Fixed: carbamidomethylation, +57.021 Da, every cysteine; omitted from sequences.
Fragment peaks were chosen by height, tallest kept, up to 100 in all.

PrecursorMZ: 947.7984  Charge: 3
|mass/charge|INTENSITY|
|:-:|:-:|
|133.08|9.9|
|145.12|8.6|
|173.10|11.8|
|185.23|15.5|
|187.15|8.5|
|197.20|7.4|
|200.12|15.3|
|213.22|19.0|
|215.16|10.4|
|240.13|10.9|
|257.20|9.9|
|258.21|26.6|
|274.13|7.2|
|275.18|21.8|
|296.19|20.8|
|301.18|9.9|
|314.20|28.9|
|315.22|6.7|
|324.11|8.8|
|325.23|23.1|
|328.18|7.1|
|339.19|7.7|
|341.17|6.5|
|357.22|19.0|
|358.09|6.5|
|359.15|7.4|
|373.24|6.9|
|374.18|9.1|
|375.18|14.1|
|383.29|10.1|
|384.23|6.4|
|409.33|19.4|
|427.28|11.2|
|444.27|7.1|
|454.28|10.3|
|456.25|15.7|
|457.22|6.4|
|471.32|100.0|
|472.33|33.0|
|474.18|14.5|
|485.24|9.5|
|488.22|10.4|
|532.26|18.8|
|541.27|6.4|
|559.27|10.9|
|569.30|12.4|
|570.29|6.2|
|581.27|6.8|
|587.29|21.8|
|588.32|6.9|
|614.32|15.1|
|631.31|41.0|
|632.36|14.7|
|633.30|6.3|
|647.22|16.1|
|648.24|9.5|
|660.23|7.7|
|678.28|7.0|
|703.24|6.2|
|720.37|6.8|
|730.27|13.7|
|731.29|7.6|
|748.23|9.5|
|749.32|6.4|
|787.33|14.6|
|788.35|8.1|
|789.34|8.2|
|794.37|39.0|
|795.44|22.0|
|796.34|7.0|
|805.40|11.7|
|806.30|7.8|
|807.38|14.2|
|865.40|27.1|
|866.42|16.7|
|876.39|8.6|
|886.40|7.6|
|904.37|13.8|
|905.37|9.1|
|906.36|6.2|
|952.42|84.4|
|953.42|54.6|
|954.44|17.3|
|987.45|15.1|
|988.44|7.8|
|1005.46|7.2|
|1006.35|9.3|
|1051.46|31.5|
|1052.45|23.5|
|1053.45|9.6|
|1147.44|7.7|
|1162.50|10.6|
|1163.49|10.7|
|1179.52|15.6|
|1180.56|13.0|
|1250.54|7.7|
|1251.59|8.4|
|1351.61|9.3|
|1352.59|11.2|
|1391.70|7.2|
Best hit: VITLCPTFGEDTGVTAQVSAYCPVQK, probability 0.99
Formula: C124H197N31O41S2 | Calculated mass: 2840.3725 Da | Mass error: +0.3 ppm | Bonds covered: 17 of 25 | Source protein: OpcA protein (Tery_0685, Q118F2) | Position in protein: 140-165 | Protein's organism: Trichodesmium erythraeum | Measured neutral mass: 2840.373 Da
What each peak is:
* 185.23 = a2
* 213.22 = b2
* 275.18 = y2
* 296.19 = b3-H2O
* 314.20 = b3
* 357.22 = y3-NH3
* 358.09 = y3-NH3 isotope
* 374.18 = y3
* 409.33 = b4-H2O
* 427.28 = b4
* 454.28 = y4-NH3
* 471.32 = y4
* 472.33 = y4 isotope
* 559.27 = a5
* 569.30 = b5-H2O
* 570.29 = b5-H2O isotope
* 587.29 = b5
* 588.32 = b5 isotope
* 614.32 = y5-NH3
* 631.31 = y5
* 632.36 = y5 isotope
* 787.33 = b15-H2O^2
* 794.37 = y6
* 795.44 = y6 isotope
* 805.40 = y15^2
* 865.40 = y7
* 866.42 = y7 isotope
* 952.42 = y8
* 953.42 = y8 isotope
* 1051.46 = y9
* 1052.45 = y9 isotope
* 1162.50 = y10-NH3
* 1179.52 = y10
* 1180.56 = y10 isotope
* 1250.54 = y11
* 1351.61 = y12
* 1391.70 = b13

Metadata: This sample is of Trichodesmium erythraeum IMS101 origin. Proteins extracted, embedded in polyacrylamide tube gel, reduced, alkylated, trypsin digested, peptides extracted; label-free LC-MS/MS on Orbitrap Fusion. Experimental condition: strain: IMS101. Enzyme used for proteolysis: trypsin. The peptides were measured on Orbitrap Fusion. MS2 resolution: low (0.5 m/z tolerance).